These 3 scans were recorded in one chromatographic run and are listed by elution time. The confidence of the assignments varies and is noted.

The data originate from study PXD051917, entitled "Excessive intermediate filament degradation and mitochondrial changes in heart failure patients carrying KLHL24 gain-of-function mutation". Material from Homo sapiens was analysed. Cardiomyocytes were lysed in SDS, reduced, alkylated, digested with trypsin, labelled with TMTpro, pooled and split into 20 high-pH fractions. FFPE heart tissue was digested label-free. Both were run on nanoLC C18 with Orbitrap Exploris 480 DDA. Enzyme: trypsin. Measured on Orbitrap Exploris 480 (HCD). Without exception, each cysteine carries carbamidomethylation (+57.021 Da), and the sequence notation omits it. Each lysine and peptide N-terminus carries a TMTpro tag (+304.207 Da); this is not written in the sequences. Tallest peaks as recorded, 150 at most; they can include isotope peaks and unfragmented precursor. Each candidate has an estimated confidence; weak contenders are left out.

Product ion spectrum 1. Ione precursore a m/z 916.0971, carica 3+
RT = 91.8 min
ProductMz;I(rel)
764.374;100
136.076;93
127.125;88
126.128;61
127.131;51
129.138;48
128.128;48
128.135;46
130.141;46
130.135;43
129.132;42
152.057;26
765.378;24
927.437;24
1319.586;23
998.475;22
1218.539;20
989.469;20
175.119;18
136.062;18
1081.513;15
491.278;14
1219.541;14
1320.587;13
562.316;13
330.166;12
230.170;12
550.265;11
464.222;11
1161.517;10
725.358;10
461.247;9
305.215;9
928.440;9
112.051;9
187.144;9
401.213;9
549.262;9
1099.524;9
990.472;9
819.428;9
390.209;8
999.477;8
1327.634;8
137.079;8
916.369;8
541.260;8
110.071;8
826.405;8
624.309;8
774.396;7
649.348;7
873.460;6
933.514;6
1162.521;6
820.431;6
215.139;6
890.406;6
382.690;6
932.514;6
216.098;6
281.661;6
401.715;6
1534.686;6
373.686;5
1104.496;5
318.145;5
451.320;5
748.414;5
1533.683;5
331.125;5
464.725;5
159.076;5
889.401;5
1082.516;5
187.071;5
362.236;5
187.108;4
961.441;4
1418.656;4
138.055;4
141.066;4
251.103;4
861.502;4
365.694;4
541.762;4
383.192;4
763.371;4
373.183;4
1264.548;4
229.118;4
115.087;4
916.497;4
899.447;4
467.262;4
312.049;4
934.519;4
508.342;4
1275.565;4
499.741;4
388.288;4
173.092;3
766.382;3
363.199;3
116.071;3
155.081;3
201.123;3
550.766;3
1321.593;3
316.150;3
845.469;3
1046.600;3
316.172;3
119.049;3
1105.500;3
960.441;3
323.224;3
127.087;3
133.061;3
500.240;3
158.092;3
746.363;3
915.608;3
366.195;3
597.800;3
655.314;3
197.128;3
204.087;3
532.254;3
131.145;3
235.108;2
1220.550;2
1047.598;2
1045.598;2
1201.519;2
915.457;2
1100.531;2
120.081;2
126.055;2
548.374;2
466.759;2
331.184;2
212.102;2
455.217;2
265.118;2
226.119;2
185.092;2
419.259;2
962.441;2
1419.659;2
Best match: GEASDYATLDVTGGDYTTYASQR selected as M+1 (99%)
Formula: C111[13C]7H178N28[15N]2O45 | Calculated mass: 2744.2738 Da | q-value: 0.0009 | Residues whose order the peaks leave open: S21-Q22
Peak labels: {"126.13": "reporter ion", "127.13": "reporter ion", "127.13": "reporter ion", "128.13": "reporter ion", "128.14": "reporter ion", "129.13": "reporter ion", "129.14": "reporter ion", "130.14": "reporter ion", "130.14": "reporter ion", "131.15": "reporter ion", "136.08": "imm Y", "137.08": "imm Y iso1", "141.07": "AS-H2O internal", "155.08": "AT-H2O internal", "158.09": "y1-NH3", "159.08": "AS internal", "173.09": "AT internal", "175.12": "y1", "187.14": "TL-CO internal", "197.13": "TL-H2O internal", "201.12": "VT internal", "215.14": "TL internal", "216.10": "SQ internal", "229.12": "LD internal", "235.11": "YA internal", "265.12": "YT internal", "305.22": "whole tag", "316.15": "DVT internal", "330.17": "TLD internal", "331.13": "TGGD internal", "362.24": "b1", "373.18": "y3-NH3", "390.21": "y3", "461.25": "y4", "491.28": "b2", "562.32": "b3", "624.31": "y5", "649.35": "b4", "725.36": "y6", "746.36": "b5-H2O", "764.37": "b5", "765.38": "b5 iso1", "766.38": "b5 iso2", "826.41": "y7", "899.45": "a6", "927.44": "b6", "928.44": "b6 iso1", "989.47": "y8", "990.47": "y8 iso1", "998.48": "b7", "999.48": "b7 iso1", "1081.51": "b8-H2O", "1082.52": "b8-H2O iso1", "1099.52": "b8", "1100.53": "b8 iso1", "1104.50": "y9", "1105.50": "y9 iso1", "1161.52": "y10", "1162.52": "y10 iso1", "1201.52": "y11-NH3", "1218.54": "y11", "1219.54": "y11 iso1", "1220.55": "y11 iso2", "1319.59": "y12", "1320.59": "y12 iso1", "1321.59": "y12 iso2", "1327.63": "b10", "1418.66": "y13", "1419.66": "y13 iso1", "1533.68": "y14", "1534.69": "y14 iso1"}

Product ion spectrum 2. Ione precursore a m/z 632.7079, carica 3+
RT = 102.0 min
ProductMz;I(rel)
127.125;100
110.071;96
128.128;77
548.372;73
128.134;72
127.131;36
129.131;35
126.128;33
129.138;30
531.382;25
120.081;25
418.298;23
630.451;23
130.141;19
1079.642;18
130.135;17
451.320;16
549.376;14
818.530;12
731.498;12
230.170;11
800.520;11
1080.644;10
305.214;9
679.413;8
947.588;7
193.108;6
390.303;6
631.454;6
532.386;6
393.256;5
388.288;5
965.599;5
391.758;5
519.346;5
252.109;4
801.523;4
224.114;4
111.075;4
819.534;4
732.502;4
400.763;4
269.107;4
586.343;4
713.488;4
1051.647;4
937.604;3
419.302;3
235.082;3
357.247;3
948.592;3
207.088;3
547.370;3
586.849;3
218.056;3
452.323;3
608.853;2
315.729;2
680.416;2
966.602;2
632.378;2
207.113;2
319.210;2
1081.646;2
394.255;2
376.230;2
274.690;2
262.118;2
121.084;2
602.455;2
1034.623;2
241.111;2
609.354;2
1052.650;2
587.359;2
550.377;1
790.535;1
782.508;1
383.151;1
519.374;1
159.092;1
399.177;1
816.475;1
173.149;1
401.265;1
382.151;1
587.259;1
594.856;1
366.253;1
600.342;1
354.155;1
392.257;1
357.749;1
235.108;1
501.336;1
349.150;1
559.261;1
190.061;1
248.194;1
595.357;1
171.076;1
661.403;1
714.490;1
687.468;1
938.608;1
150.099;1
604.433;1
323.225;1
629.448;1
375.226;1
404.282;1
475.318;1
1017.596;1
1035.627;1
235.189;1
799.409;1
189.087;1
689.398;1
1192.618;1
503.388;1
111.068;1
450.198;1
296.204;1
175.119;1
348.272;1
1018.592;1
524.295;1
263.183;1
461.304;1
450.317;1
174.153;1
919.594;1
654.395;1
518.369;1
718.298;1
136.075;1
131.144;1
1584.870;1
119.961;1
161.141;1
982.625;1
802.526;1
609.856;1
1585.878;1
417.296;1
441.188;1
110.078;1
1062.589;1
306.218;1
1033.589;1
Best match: ILVTSFNHMPK selected as M+1 (99%)
Formula: C75[13C]14H145N17[15N]4O21S | Calculated mass: 1894.0996 Da | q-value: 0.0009 | Residues whose order the peaks leave open: none
Peak labels: {"110.07": "imm H", "111.08": "imm H iso1", "120.08": "imm F", "121.08": "imm F iso1", "126.13": "reporter ion", "127.13": "reporter ion", "127.13": "reporter ion", "128.13": "reporter ion", "128.13": "reporter ion", "129.13": "reporter ion", "129.14": "reporter ion", "130.14": "reporter ion", "130.14": "reporter ion", "131.14": "reporter ion", "171.08": "TS-H2O internal", "189.09": "TS internal", "207.11": "SF-CO internal", "224.11": "NH-CO internal", "235.11": "SF internal", "241.11": "HM-CO internal", "252.11": "NH internal", "262.12": "FN internal", "269.11": "HM internal", "274.69": "y2²⁺", "305.21": "whole tag", "306.22": "whole tag iso1", "349.15": "SFN internal", "383.15": "NHM internal", "390.30": "a1", "399.18": "FNH internal", "418.30": "b1", "419.30": "b1 iso1", "450.20": "TSFN internal", "451.32": "y1", "452.32": "y1 iso1", "503.39": "a2", "531.38": "b2", "532.39": "b2 iso1", "548.37": "y2", "549.38": "y2 iso1", "550.38": "y2 iso2", "600.34": "b8-NH3²⁺", "602.46": "a3", "608.85": "b8²⁺", "609.35": "b8²⁺ iso1", "609.86": "b8²⁺ iso2", "630.45": "b3", "631.45": "b3 iso1", "632.38": "parent³⁺", "661.40": "y3-H2O", "679.41": "y3", "680.42": "y3 iso1", "713.49": "b4-H2O", "714.49": "b4-H2O iso1", "731.50": "b4", "732.50": "b4 iso1", "790.54": "a5", "800.52": "b5-H2O", "801.52": "b5-H2O iso1", "802.53": "b5-H2O iso2", "816.48": "y4", "818.53": "b5", "819.53": "b5 iso1", "937.60": "a6", "938.61": "a6 iso1", "947.59": "b6-H2O", "948.59": "b6-H2O iso1", "965.60": "b6", "966.60": "b6 iso1", "1051.65": "a7", "1052.65": "a7 iso1", "1079.64": "b7", "1080.64": "b7 iso1", "1081.65": "b7 iso2"}

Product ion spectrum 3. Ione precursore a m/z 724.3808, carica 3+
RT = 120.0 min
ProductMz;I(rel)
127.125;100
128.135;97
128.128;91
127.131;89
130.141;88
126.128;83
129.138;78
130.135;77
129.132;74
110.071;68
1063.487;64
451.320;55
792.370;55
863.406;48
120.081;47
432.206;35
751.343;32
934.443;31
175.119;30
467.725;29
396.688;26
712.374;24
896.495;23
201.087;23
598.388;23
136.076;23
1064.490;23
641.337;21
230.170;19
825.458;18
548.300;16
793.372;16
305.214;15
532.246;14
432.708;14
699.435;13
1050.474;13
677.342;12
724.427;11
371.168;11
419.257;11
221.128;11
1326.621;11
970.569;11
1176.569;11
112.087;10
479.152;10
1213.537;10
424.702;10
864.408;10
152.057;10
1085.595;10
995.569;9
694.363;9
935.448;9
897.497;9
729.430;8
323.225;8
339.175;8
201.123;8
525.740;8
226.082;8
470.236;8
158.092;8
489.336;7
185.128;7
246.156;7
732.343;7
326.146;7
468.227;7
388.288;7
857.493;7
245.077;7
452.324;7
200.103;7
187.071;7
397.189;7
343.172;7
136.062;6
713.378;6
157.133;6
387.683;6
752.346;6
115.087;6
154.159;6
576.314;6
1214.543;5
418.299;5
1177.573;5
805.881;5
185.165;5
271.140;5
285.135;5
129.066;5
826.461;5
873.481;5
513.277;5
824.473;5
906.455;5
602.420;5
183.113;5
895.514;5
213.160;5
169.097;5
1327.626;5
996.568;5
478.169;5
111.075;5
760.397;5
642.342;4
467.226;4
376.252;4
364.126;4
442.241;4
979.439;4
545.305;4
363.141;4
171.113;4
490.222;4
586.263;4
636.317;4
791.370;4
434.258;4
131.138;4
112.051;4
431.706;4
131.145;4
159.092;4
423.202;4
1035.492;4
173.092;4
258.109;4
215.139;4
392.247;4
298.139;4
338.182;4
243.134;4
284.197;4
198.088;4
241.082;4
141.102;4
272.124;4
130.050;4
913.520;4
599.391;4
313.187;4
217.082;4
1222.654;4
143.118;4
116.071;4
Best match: NEEDAAELVALAQAVN[-17.0265]AR (75%)
Peak labels: {"112.09": "imm R-NH3", "126.13": "reporter ion", "127.13": "reporter ion", "127.13": "reporter ion", "128.13": "reporter ion", "128.14": "reporter ion", "129.13": "reporter ion", "129.14": "reporter ion", "130.14": "reporter ion", "130.14": "reporter ion", "131.14": "reporter ion", "131.15": "reporter ion", "158.09": "y1-NH3", "175.12": "y1", "246.16": "y2", "258.11": "DAA internal", "271.14": "AQA internal", "272.12": "AAE internal", "284.20": "LVA internal", "305.21": "whole tag", "313.19": "LAQ internal", "326.15": "y3-NH3", "343.17": "y3", "419.26": "b1", "442.24": "y4", "513.28": "y5", "548.30": "b2", "641.34": "y6", "642.34": "y6 iso1", "677.34": "b3", "712.37": "y7", "713.38": "y7 iso1", "792.37": "b4", "793.37": "b4 iso1", "825.46": "y8", "826.46": "y8 iso1", "863.41": "b5", "864.41": "b5 iso1", "896.50": "y9", "897.50": "y9 iso1", "906.46": "a6", "934.44": "b6", "935.45": "b6 iso1", "995.57": "y10", "996.57": "y10 iso1", "1035.49": "a7", "1063.49": "b7", "1064.49": "b7 iso1", "1176.57": "b8", "1177.57": "b8 iso1"}